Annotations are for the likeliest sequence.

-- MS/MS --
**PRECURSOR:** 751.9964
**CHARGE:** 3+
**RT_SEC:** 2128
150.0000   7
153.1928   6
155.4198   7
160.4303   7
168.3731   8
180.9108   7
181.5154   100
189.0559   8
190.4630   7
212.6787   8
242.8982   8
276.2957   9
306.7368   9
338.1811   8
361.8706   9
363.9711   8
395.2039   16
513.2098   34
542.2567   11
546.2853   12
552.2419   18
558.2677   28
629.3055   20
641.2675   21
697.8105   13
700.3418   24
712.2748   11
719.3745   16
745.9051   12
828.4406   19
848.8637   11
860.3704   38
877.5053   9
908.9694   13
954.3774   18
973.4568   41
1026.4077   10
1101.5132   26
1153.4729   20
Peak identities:
395.2039	y3+
558.2677	y4+
629.3055	y5+
700.3418	y6+
860.3704	y7+
973.4568	y8+
1101.5132	y9+
552.2419	b5+
712.2748	b6+
954.3774	b9+
513.2098	b10++
1153.4729	b11+
641.2675	b12++
697.8105	b13++
848.8637	b16++
Peptide call: HGDLEC[+57.0215]AGNAQQLC[+57.0215]AAYYGR
Chance of being right: 0.99
Chemical formula: C93H140N30O32S2 | Calculated monoisotopic mass: 2252.9691 Da | Error: -0.8 ppm | Source protein: Uncharacterized protein (CHLRE_03g206850v5, A8IX72) | Protein's organism: Chlamydomonas reinhardtii | Residues whose order the peaks leave open: H1-E5, A7-N9, Y18-R20

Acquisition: Taxon: Chlamydomonas reinhardtii. The sample: strain: CC-4422 (dhc1b-3, mt+); genotype: dhc1b-3 temperature-sensitive dynein-2 heavy chain mutant; material: cilia; treatment: 34 °C for 10 hours, in situ DSSO cross-linking; medium: Tris-acetate-phosphate (TAP); extract: DSSO cross-linked peptides, size exclusion chromatography fraction; fraction: SEC C4. Proteolysis: trypsin. The spectra were recorded on Orbitrap Eclipse.